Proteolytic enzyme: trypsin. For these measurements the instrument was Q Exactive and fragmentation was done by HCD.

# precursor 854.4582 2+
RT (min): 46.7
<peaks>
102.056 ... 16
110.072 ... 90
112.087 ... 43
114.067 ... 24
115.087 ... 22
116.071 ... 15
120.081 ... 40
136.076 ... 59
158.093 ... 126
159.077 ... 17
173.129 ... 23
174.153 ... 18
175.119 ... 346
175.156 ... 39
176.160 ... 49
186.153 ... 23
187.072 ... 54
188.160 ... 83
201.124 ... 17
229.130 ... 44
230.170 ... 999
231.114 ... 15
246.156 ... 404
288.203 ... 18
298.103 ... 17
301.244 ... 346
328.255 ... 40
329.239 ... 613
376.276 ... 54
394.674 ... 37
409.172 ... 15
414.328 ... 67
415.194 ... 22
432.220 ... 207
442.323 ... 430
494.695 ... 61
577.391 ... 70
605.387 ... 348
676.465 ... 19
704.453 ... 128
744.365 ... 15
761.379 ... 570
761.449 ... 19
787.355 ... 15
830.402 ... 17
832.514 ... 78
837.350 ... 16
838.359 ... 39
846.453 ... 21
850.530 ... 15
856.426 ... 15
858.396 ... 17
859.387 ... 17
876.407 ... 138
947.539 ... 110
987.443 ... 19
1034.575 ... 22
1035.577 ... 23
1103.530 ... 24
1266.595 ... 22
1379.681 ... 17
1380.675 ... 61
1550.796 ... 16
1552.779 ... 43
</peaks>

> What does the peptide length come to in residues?
Its length is 13 residues.

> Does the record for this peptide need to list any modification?
Yes. Modification entry: a TMT 6/10/11-plex tag on the N-terminus.

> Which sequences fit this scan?
(+229.16)-VLYVQDSLEGEAR
Confidence in the match: 0.99

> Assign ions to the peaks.
102.056 → immonium E
112.087 → immonium R-NH3
136.076 → immonium Y
158.093 → y1-NH3
159.077 → internal EG-CO
173.129 → internal SL-CO
175.119 → y1
187.072 → internal EG
201.124 → internal SL
229.130 → y2-NH3
230.170 → tag ion
246.156 → y2
301.244 → a1
329.239 → b1
414.328 → a2
415.194 → y4-NH3
432.220 → y4
442.323 → b2
577.391 → a3
605.387 → b3
676.465 → a4
704.453 → b4
761.379 → y7
832.514 → b5
858.396 → y8-H2O
859.387 → y8-NH3
876.407 → y8
947.539 → b6
987.443 → y9-NH3
1034.575 → b7
1035.577 → b7+i
1103.530 → y10
1266.595 → y11
1379.681 → y12